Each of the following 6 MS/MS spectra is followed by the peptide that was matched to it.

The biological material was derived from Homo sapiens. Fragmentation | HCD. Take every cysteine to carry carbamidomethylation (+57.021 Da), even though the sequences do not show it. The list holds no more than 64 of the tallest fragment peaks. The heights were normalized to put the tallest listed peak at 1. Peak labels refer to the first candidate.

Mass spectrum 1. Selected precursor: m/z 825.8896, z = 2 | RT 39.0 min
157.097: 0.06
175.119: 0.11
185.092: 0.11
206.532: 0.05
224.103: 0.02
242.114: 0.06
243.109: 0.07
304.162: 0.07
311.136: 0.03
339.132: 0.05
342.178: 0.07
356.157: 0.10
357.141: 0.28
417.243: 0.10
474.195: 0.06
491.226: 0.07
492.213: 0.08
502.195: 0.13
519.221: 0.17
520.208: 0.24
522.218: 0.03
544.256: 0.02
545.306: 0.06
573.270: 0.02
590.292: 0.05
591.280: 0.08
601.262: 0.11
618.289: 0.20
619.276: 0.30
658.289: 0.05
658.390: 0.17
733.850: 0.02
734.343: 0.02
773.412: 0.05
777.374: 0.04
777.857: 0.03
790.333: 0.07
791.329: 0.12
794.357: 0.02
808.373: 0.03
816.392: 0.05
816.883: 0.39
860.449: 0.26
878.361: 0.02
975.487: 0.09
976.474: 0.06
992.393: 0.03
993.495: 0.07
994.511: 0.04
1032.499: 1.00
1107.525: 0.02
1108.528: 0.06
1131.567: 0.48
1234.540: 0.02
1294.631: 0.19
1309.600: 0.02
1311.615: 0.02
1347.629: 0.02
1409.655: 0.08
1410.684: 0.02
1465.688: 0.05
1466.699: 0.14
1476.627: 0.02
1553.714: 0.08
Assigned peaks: 157.097 is a2 | 175.119 is y1 | 185.092 is b2 | 224.103 is b3-18 | 242.114 is b3 | 304.162 is y2 | 339.132 is b4-18 | 357.141 is b4 | 417.243 is y3 | 492.213 is a5 | 502.195 is b5-18 | 520.208 is b5 | 545.306 is y4 | 591.280 is a6 | 601.262 is b6-18 | 619.276 is b6 | 658.289 is b7-18 | 658.390 is y5 | 733.850 is y13^2 | 773.412 is y6 | 791.329 is b8 | 816.883 is precursor-18^2 | 860.449 is y7 | 878.361 is b9 | 975.487 is y8 | 1032.499 is y9 | 1131.567 is y10 | 1234.540 is b12 | 1294.631 is y11 | 1347.629 is b13 | 1409.655 is y12 | 1466.699 is y13 | 1553.714 is y14
Potential peptides: {"PSGN[+0.9840]YVGDSDLQLER": "90%"}

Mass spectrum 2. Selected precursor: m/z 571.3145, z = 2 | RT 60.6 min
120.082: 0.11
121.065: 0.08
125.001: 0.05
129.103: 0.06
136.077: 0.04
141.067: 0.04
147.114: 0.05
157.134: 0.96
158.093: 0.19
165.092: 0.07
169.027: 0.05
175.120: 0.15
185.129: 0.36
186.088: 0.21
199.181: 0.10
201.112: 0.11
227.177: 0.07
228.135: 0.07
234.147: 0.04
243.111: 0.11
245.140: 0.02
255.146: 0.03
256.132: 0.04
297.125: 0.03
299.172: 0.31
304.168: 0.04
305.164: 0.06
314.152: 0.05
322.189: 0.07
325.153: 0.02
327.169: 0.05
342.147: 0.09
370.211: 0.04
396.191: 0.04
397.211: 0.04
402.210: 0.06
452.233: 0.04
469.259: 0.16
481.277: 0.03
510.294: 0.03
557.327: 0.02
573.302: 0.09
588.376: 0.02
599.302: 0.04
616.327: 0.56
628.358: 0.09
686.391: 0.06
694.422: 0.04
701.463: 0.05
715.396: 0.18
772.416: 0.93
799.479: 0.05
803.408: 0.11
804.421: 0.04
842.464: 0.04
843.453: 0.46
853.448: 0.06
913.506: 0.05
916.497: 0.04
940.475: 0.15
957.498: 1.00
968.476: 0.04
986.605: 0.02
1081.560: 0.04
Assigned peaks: 120.082 is imm. F | 157.134 is a2 | 158.093 is y1-17 | 175.120 is y1 | 185.129 is b2 | 186.088 is int(NA) | 228.135 is int(IN) | 243.111 is int(NAG) | 299.172 is b3 | 304.168 is int(GVF) | 305.164 is y2-17 | 322.189 is y2 | 370.211 is b4 | 452.233 is y3-17 | 469.259 is y3 | 599.302 is y4-17 | 616.327 is y4 | 715.396 is y5 | 772.416 is y6 | 803.408 is b8-17 | 843.453 is y7 | 940.475 is y8-17 | 957.498 is y8
Potential peptides: {"AINAGVFFFR": "99%"}

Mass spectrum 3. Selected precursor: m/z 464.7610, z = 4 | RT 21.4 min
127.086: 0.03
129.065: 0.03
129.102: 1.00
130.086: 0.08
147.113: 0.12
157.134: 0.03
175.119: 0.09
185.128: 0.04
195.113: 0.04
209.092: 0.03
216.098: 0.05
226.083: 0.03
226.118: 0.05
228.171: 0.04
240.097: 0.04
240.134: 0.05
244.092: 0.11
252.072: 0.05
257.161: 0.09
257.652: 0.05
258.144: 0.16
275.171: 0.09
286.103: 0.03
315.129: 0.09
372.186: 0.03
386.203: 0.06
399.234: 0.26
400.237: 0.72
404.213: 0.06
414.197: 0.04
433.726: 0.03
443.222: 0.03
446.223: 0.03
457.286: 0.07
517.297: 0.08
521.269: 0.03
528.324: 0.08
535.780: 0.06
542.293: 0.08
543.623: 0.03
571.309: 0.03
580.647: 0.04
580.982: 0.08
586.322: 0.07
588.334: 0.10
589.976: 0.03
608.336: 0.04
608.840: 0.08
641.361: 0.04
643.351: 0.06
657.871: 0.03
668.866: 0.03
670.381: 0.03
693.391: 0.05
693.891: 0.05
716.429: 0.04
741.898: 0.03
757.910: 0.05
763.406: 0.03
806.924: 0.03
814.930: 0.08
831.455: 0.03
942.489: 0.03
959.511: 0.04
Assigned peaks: 129.102 is y1-18 | 130.086 is y1-17 | 147.113 is y1 | 228.171 is b2 | 257.161 is y2-18 | 258.144 is y2-17 | 275.171 is y2 | 315.129 is int(NEA) | 372.186 is int(KNE) | 386.203 is y3-18 | 404.213 is y3 | 414.197 is int(NEAV) | 443.222 is int(KNEA) | 517.297 is y4 | 535.780 is y9-17^2 | 542.293 is b5 | 543.623 is y14^3 | 571.309 is y5-17 | 586.322 is y15^3 | 588.334 is y5 | 608.336 is y10^2 | 641.361 is b6 | 657.871 is y11^2 | 693.391 is y12^2 | 693.891 is y12^2 iso1 | 716.429 is y6 | 757.910 is y13^2 | 814.930 is y14^2 | 831.455 is y7 | 942.489 is y8-17 | 959.511 is y8
Potential peptides: {"VKNEAVKQQDKALEQK": "99%"}

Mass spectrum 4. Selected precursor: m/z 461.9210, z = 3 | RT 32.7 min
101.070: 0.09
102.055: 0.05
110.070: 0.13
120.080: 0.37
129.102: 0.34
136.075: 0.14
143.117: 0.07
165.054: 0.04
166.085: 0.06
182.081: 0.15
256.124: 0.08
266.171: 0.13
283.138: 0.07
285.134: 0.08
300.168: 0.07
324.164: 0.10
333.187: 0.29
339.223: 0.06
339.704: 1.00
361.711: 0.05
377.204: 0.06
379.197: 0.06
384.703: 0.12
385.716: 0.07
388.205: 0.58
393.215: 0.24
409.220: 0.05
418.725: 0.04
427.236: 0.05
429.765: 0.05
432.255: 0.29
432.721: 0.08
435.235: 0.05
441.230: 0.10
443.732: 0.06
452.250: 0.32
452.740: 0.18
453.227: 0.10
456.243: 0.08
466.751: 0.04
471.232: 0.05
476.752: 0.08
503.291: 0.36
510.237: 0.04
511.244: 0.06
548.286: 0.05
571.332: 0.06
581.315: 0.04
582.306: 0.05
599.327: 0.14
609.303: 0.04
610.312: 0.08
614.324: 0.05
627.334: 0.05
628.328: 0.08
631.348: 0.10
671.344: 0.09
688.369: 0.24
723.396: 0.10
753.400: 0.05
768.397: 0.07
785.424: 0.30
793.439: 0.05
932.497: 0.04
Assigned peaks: 101.070 is imm. Q | 110.070 is imm. H | 120.080 is imm. F | 283.138 is int(PGQ) | 285.134 is int(HF) | 300.168 is b5^2 | 324.164 is int(SVH) | 333.187 is y3 | 377.204 is b7^2 | 384.703 is y8-17^2 | 393.215 is y8^2 | 432.255 is y4 | 432.721 is b8-17^2 | 435.235 is b4-17 | 441.230 is b8^2 | 456.243 is precursor-17^3 | 466.751 is y9^2 | 471.232 is int(SVHF) | 476.752 is b9^2 | 503.291 is y5 | 571.332 is a5 | 581.315 is b5-18 | 582.306 is b5-17 | 599.327 is b5 | 614.324 is y6-17 | 628.328 is y12^2 | 631.348 is y6 | 671.344 is y7-17 | 688.369 is y7 | 753.400 is b7 | 768.397 is y8-17 | 785.424 is y8 | 932.497 is y9
Potential peptides: {"KSVHFPGQAVGTR": "99%"}

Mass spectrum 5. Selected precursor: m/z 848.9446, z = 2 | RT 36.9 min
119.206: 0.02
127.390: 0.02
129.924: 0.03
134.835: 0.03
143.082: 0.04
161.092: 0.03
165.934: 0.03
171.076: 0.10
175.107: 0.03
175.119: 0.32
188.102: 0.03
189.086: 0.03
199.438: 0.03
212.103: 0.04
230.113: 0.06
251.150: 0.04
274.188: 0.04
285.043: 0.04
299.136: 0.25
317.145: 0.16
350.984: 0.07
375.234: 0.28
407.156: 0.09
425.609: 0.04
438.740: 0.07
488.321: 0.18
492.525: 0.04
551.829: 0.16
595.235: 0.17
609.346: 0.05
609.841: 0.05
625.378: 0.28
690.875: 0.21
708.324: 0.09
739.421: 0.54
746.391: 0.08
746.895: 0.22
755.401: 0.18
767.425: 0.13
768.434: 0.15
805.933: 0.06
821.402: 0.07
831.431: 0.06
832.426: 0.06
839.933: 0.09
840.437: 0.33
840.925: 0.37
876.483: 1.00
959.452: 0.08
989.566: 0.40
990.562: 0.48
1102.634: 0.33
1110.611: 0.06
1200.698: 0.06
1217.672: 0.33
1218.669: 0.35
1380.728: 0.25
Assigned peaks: 161.092 is a2 | 171.076 is b2-18 | 175.119 is y1 | 189.086 is b2 | 212.103 is int(TQ-18) | 230.113 is int(TQ) | 251.150 is int(LH) | 274.188 is y2 | 299.136 is b3-18 | 317.145 is b3 | 375.234 is y3 | 407.156 is int(QYD) | 438.740 is y7^2 | 488.321 is y4 | 551.829 is y9^2 | 595.235 is b5 | 609.346 is y10^2 | 625.378 is y5 | 690.875 is y11^2 | 708.324 is b6 | 739.421 is y6 | 746.391 is y12-17^2 | 821.402 is b7 | 839.933 is precursor-18^2 | 840.437 is precursor-17^2 | 876.483 is y7 | 989.566 is y8 | 990.562 is y8 iso1 | 1102.634 is y9 | 1217.672 is y10 | 1218.669 is y10 iso1 | 1380.728 is y11
Potential peptides: {"STQYDLLHNHLTVR": "99%"}

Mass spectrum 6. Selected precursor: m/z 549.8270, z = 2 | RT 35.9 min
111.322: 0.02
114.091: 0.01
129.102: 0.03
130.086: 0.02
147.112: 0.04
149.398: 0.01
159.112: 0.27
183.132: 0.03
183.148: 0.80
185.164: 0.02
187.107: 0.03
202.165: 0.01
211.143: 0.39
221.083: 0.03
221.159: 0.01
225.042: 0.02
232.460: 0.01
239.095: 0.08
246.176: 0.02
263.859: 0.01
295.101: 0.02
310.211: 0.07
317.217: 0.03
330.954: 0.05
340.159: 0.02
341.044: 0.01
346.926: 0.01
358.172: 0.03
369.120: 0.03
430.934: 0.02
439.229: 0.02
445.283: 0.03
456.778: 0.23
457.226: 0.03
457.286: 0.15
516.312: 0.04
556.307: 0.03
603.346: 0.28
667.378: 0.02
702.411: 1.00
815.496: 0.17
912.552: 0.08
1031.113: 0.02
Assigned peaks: 129.102 is y1-18 | 130.086 is y1-17 | 147.112 is y1 | 159.112 is a2 | 183.148 is int(PI-28) | 187.107 is b2 | 211.143 is int(PI) | 310.211 is int(VPI) | 317.217 is y3 | 358.172 is int(SAQA) | 456.778 is y9^2 | 516.312 is y5 | 603.346 is y6 | 702.411 is y7 | 815.496 is y8 | 912.552 is y9
Potential peptides: {"SVPIVSAQAVK": "99%"}